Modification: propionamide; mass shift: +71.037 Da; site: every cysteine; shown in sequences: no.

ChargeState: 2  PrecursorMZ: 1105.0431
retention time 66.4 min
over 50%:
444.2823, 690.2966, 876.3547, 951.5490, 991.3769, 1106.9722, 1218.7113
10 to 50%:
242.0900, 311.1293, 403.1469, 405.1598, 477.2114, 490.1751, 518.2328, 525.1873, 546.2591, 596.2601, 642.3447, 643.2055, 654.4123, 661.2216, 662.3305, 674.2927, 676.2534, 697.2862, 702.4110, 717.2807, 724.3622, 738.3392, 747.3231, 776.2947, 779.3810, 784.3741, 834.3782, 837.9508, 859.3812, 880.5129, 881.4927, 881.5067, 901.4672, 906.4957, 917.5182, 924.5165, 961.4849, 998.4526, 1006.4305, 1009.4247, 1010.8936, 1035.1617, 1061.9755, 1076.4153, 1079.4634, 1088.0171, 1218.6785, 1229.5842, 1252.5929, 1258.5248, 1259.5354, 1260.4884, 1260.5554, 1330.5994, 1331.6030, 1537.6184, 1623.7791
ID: GSSEESLGEDPGLAPEPLPTVK
Probability: 90%
Modified residues: none
Elemental formula: C95H153N23O37
Monoisotopic mass: 2208.0798 Da
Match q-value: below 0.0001
Species: Homo sapiens
Observed mass: 2208.072 Da
Fragment matches: 444.2823 -> y4, 490.1751 -> b5, 654.4123 -> y6, 690.2966 -> b7, 747.3231 -> b8, 876.3547 -> b9, 880.5129 -> y8, 951.5490 -> y9, 991.3769 -> b10, 1218.7113 -> y12, 1258.5248 -> b13, 1259.5354 -> b13 13C

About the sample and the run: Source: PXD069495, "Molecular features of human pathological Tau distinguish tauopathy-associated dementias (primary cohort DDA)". In terms of species, the sample is from Homo sapiens. Conditions of this sample: material: cerebral cortex; clinical group: chronic traumatic encephalopathy; extract: sarkosyl-insoluble fraction. The enzyme used for digestion was trypsin. Instrument | timsTOF Pro.